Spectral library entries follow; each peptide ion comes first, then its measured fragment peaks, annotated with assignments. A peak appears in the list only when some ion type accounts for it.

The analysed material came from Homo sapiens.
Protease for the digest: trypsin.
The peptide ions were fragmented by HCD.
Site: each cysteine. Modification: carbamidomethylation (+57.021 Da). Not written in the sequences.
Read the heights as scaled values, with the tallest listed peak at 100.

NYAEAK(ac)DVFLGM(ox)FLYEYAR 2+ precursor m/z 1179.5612
175.119 25 y1+
201.087 10 internal AE
235.107 9 internal YA
242.150 14 internal AK(ac)
246.156 15 y2+
250.118 61 a2+
261.087 10 b2-NH3+
272.124 13 internal AEA
278.113 83 b2+
286.139 15 internal K(ac)D
332.125 16 b3-NH3+
349.150 55 b3+
357.177 14 internal AK(ac)D
371.192 10 internal EAK(ac)
409.220 35 y3+
478.193 30 b4+
521.240 9 y4-NH3+
538.261 31 y4+
549.231 18 b5+
701.323 40 y5+
719.339 15 b6+
814.409 22 y6+
834.365 19 b7+
916.412 10 b8-NH3+
933.431 18 b8+
961.479 27 y7+
1044.514 13 y8-CH4SO+
1101.534 100 y9-CH4SO+
1165.531 65 y9+
1214.617 55 y10-CH4SO+
1278.619 42 y10+
1361.688 93 y11-CH4SO+
1425.692 54 y11+
1460.756 42 y12-CH4SO+
1524.745 19 y12+
1575.781 72 y13-CH4SO+
1639.781 42 y13+
1809.883 19 y14+
1880.915 21 y15+
Probability: 90%

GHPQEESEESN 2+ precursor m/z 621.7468
133.061 100 y1+
195.089 21 b2+
199.071 15 internal ES-H2O
202.082 10 y2-H2O+
203.066 42 y2-NH3+
217.080 16 internal ES
220.093 63 y2+
226.119 17 internal PQ
355.162 24 internal PQE
484.205 29 internal PQEE
549.242 11 b5+
571.238 11 internal PQEES
678.282 23 b6+
765.311 15 b7+
876.347 16 b8-H2O+
894.358 26 b8+
1023.406 33 b9+
Probability: 99%

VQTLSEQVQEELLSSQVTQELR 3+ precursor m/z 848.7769
175.119 20 y1+
201.123 10 internal LS
211.109 15 b2-NH3+
216.098 7 internal SQ
228.134 52 b2+
230.113 7 internal QT
258.109 14 internal EQ
259.093 9 internal EE
288.204 21 y2+
311.172 15 b3-H2O+
329.183 14 b3+
345.143 7 internal SEQ
357.178 7 internal EQV
387.151 10 internal QEE
417.246 11 y3+
424.257 9 b4-H2O+
442.269 8 b4+
545.308 10 y4+
572.295 8 y10-NH3++
640.318 10 b6-H2O+
646.353 52 y5+
658.342 13 b6+
745.424 40 y6+
768.386 9 b7-H2O+
769.375 9 b7-NH3+
786.400 15 b7+
867.454 14 b8-H2O+
873.487 26 y7+
885.458 16 b8+
960.509 48 y8+
1013.508 10 b9+
1029.524 9 y9-H2O+
1047.545 100 y9+
1142.597 13 y10-H2O+
1160.620 40 y10+
1253.587 8 b11-H2O+
1271.608 15 b11+
1273.725 11 y11+
1384.715 9 b12+
1402.740 7 y12+
Probability: 99%